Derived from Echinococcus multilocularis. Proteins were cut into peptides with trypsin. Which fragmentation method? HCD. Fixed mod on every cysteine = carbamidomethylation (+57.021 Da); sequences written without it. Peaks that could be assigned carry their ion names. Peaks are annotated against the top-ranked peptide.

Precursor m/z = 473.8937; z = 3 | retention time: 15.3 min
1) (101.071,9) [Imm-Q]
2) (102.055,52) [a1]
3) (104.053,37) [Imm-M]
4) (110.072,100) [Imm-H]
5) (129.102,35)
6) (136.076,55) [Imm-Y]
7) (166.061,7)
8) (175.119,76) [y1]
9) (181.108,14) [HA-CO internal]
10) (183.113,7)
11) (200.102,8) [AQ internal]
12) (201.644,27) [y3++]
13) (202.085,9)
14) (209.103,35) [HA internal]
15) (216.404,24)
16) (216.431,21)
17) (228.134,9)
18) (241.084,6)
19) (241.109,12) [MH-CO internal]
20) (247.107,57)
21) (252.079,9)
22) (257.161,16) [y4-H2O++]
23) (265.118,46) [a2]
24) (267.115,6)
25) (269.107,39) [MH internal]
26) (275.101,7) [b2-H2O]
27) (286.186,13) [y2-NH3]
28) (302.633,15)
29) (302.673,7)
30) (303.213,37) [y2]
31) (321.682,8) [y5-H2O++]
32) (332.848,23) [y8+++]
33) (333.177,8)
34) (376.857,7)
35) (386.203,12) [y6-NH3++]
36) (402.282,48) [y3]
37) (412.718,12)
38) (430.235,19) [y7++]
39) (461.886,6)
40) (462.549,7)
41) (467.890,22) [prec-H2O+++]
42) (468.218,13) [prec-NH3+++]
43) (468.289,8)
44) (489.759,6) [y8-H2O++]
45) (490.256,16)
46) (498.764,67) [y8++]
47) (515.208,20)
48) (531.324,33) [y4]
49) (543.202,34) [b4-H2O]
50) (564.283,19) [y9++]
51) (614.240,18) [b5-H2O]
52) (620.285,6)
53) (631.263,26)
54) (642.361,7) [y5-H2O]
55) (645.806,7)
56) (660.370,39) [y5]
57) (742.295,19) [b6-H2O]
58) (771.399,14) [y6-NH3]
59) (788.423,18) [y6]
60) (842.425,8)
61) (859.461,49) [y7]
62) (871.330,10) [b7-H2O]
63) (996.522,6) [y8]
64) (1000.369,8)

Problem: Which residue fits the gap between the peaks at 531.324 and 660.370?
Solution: The two peaks differ by 129.046; this matches glutamate (E), residue mass 129.043.

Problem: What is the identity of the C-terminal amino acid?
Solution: The residue is arginine (R).

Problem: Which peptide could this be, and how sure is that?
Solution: EYMHAQEEVKR
Conf.: 99%
Other contenders: n/a